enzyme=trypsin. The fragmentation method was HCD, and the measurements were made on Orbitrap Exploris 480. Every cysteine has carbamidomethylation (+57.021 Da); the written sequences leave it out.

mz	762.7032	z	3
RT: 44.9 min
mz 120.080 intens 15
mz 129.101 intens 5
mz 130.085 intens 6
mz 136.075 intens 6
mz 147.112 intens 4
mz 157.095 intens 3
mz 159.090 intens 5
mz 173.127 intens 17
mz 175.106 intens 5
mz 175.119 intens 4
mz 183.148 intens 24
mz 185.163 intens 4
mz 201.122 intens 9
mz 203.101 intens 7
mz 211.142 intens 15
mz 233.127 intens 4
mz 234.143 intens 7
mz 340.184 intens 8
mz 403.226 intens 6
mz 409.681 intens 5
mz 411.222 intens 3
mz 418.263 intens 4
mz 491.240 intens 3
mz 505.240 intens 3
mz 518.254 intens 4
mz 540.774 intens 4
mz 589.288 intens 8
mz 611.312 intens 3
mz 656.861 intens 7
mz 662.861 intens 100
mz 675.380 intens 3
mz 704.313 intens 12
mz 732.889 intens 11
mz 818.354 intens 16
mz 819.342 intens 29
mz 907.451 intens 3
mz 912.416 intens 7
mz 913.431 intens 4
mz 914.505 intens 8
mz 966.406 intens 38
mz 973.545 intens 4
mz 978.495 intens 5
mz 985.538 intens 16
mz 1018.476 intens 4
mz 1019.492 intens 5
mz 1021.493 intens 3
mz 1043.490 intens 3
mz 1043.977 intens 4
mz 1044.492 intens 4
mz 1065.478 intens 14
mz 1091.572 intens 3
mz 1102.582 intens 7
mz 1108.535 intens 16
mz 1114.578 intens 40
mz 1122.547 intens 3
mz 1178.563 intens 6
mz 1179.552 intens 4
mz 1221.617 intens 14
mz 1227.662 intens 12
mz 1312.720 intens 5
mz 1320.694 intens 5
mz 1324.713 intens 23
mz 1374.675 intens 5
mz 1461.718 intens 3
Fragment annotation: nothing assigned
Peptide call: not identified